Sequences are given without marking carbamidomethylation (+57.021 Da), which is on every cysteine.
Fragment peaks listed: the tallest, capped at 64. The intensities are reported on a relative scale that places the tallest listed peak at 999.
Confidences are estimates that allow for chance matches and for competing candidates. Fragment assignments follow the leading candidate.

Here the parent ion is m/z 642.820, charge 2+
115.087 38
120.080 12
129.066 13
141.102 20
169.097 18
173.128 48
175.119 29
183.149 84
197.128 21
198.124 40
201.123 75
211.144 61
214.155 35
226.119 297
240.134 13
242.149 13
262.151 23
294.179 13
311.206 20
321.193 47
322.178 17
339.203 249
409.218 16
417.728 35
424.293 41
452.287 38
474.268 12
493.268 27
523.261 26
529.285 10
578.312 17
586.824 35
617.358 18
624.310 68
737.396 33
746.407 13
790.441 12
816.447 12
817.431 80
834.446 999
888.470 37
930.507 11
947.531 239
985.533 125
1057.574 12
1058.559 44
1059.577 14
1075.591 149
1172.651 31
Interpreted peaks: 175.119 y1; 817.431 y6; 409.218 y6++; 930.507 y7; 1058.559 y8; 120.080 imm(F)
Sequences that fit:
1) [-17.0265]-QDQLFTEHKR - 90%
Monoisotopic mass: 1283.6258 Da
Explained intensity: 6%
Bonds covered: 4 of 9
Protein: GATOR2 complex protein WDR24 (WDR24, Q96S15)
Location: 112-121
Stretches of unproven order: Q1-D2, F5-K9
Further peaks fit a co-eluting peptide: LPQLPITNFSR (2+), giving 211.144 b2; 262.151 y2; 339.203 b3; 452.287 b4; 523.261 y4; 624.310 y5; 737.396 y6; 834.446 y7; 947.531 y8; 1075.591 y9

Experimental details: Taxonomy: Homo sapiens. Recorded for this sample: strain: U2OS; material: cells; genotype: TMEM55B wild type-GFP expression (adenovirus); treatment: sodium arsenite; dose: 300 µM; time: 2 h; extract: GFP pull-down, gel band, chymotrypsin digest. These are HCD spectra acquired on Orbitrap Fusion Lumos.